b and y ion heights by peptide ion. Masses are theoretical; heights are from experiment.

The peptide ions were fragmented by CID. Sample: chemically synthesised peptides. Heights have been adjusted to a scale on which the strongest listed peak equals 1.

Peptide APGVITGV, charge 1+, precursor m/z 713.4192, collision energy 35
438.271 (1.00) <b5>
539.319 (0.46) <b6>
596.340 (0.35) <b7>
325.187 (0.31) <b4>
389.239 (0.14) <y4>
642.382 (0.14) <y7>
226.119 (0.09) <b3>
276.155 (0.06) <y3>
545.329 (0.03) <y6>
488.308 (0.02) <y5>

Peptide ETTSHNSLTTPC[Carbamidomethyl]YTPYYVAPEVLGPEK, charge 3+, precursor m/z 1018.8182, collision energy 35
991.982 (1.00) <y17++>
868.477 (0.71) <y8>
939.515 (0.65) <y9>
1461.762 (0.58) <y13>
1463.202 (0.45) <y26++>
1072.491 (0.39) <b10>
1038.583 (0.33) <y10>
1093.989 (0.25) <b19++>
731.385 (0.22) <y13++>
1593.685 (0.22) <b14>
1201.646 (0.19) <y11>
1042.506 (0.18) <y18++>
1058.470 (0.17) <b18++>
781.909 (0.16) <y14++>
797.346 (0.15) <b14++>
870.395 (0.15) <b8>
971.443 (0.14) <b9>
1562.810 (0.08) <y14>
1093.030 (0.07) <y19++>
430.230 (0.06) <y4>
746.822 (0.06) <b13++>
927.404 (0.06) <b16++>
1008.936 (0.06) <b17++>
1364.710 (0.06) <y12>
1492.637 (0.06) <b13>
543.314 (0.04) <y5>
757.311 (0.04) <b7>
1313.113 (0.04) <b23++>
1329.574 (0.04) <b12>
771.425 (0.03) <y7>
1256.570 (0.03) <b22++>
642.382 (0.02) <y6>
665.291 (0.02) <b12++>
670.279 (0.02) <b6>
682.858 (0.02) <y12++>
943.456 (0.02) <y16++>
1149.572 (0.02) <y20++>
373.208 (0.01) <y3>
601.327 (0.01) <y11++>
863.440 (0.01) <y15++>
1142.515 (0.01) <b20++>
1193.088 (0.01) <y21++>

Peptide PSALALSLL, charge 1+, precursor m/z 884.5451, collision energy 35
553.334 (1.00) <b6>
753.451 (1.00) <b8>
640.366 (0.84) <b7>
440.250 (0.46) <b5>
369.213 (0.16) <b4>
516.339 (0.05) <y5>
256.129 (0.03) <b3>
629.423 (0.03) <y6>

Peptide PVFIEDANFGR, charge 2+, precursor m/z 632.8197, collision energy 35
1068.511 (1.00) <y9>
808.358 (0.75) <y7>
921.442 (0.45) <y8>
679.316 (0.38) <y6>
344.197 (0.31) <b3>
564.289 (0.21) <y5>
586.324 (0.16) <b5>
197.128 (0.14) <b2>
457.281 (0.14) <b4>
493.252 (0.12) <y4>
701.350 (0.11) <b6>
379.209 (0.07) <y3>
534.759 (0.06) <y9++>
1167.579 (0.05) <y10>
772.388 (0.04) <b7>
232.140 (0.03) <y2>
886.430 (0.03) <b8>
1033.499 (0.03) <b9>
584.293 (0.02) <y10++>

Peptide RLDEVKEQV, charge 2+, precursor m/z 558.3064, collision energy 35
613.330 (1.00) <b5>
741.425 (0.95) <b6>
499.767 (0.63) <b8++>
514.262 (0.47) <b4>
385.219 (0.45) <b3>
870.468 (0.43) <b7>
602.351 (0.23) <y5>
731.393 (0.23) <y6>
503.282 (0.19) <y4>
246.145 (0.13) <y2>
435.738 (0.12) <b7++>
257.635 (0.09) <b4++>
375.187 (0.07) <y3>
270.192 (0.04) <b2>
301.679 (0.04) <y5++>
371.216 (0.03) <b6++>
959.504 (0.03) <y8>
846.420 (0.01) <y7>

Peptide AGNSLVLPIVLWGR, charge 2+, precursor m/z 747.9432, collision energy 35
840.509 (1.00) <y7>
953.593 (0.93) <y8>
1052.661 (0.78) <y9>
655.377 (0.37) <b7>
712.425 (0.18) <y13++>
542.293 (0.16) <b6>
630.372 (0.16) <y5>
418.220 (0.15) <y3>
683.914 (0.15) <y12++>
1252.778 (0.14) <y11>
531.304 (0.12) <y4>
964.583 (0.12) <b10>
1077.667 (0.12) <b11>
443.225 (0.11) <b5>
526.834 (0.11) <y9++>
1165.746 (0.11) <y10>
243.109 (0.10) <b3>
583.376 (0.10) <y10++>
626.892 (0.10) <y11++>
1263.746 (0.08) <b12>
330.141 (0.05) <b4>
865.514 (0.05) <b9>
1366.821 (0.05) <y12>
1320.767 (0.04) <b13>
232.140 (0.03) <y2>
477.300 (0.03) <y8++>
752.430 (0.03) <b8>

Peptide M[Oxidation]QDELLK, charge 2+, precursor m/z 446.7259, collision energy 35
617.350 (1.00) <y5>
746.339 (0.35) <b6>
502.324 (0.32) <y4>
147.113 (0.29) <y1>
276.101 (0.29) <b2>
260.197 (0.26) <y2>
373.281 (0.18) <y3>
633.255 (0.18) <b5>
520.171 (0.12) <b4>
745.409 (0.12) <y6>
391.128 (0.09) <b3>

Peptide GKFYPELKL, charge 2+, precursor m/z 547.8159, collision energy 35
496.255 (1.00) <b4>
909.508 (0.92) <y7>
599.376 (0.85) <y5>
762.440 (0.54) <y6>
835.435 (0.53) <b7>
722.351 (0.39) <b6>
373.281 (0.37) <y3>
186.124 (0.26) <b2>
333.192 (0.21) <b3>
260.197 (0.15) <y2>
519.305 (0.11) <y8++>
963.530 (0.10) <b8>
482.269 (0.06) <b8++>
502.324 (0.04) <y4>
593.308 (0.03) <b5>
381.723 (0.01) <y6++>
418.221 (0.01) <b7++>

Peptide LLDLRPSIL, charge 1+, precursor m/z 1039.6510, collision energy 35
698.456 (1.00) <y6>
611.388 (0.07) <b5>
585.372 (0.05) <y5>
908.556 (0.05) <b8>
926.567 (0.05) <y8>
429.271 (0.02) <y4>
813.483 (0.02) <y7>

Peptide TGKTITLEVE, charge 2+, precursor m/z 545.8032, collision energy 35
844.477 (1.00) <b8>
472.277 (0.86) <b9++>
943.546 (0.55) <b9>
715.435 (0.36) <b7>
501.303 (0.32) <b5>
247.129 (0.30) <y2>
422.742 (0.27) <b8++>
590.303 (0.20) <y5>
489.255 (0.16) <y4>
358.221 (0.15) <b7++>
602.351 (0.15) <b6>
287.171 (0.09) <b3>
376.171 (0.09) <y3>
495.279 (0.05) <y9++>
703.387 (0.04) <y6>
804.435 (0.04) <y7>
388.219 (0.03) <b4>
932.530 (0.03) <y8>
466.769 (0.01) <y8++>